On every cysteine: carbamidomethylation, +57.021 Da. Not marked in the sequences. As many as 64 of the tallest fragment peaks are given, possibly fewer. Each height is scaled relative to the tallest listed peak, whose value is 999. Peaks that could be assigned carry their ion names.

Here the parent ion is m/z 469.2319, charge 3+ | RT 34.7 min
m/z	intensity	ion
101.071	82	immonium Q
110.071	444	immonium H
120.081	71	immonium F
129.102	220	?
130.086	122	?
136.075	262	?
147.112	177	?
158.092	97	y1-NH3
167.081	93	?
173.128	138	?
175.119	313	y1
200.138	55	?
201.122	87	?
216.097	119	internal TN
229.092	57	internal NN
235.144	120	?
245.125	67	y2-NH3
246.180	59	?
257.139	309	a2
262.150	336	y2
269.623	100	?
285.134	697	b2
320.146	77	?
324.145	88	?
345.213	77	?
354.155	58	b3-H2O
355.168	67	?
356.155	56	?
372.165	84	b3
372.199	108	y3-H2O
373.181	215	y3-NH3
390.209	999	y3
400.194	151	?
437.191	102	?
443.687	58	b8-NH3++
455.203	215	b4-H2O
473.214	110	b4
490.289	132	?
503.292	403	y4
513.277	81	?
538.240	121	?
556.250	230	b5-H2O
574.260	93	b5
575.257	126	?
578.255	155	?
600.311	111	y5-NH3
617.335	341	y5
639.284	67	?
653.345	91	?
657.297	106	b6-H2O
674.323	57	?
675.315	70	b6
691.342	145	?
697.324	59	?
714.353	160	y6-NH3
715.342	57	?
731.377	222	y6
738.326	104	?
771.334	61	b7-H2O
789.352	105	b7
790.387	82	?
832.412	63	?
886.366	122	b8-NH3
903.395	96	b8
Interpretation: HFSTTTNNIQSR
Confidence in the match: high
Modified residues: none; Elemental formula: C58H92N20O21; Theoretical neutral mass: 1404.6746 Da; Mass error: -0.5 ppm; Intensity explained: 66%; Source protein: Transcription initiation factor TFIID subunit 6 (Taf6, Q62311); Species: Mus musculus; Precursor neutral mass: 1404.674 Da

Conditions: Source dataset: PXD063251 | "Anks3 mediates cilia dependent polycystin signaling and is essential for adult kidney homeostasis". Taxonomy: Mus musculus. The sample: strain: Pkd1 flox/flox; Pax8rtTA; TetOCre; material: primary kidney cell culture; extract: anti-Anks3 immunoprecipitate, 75 kDa gel band. The proteins were cleaved with trypsin. The mass spectrometer was Q Exactive Plus.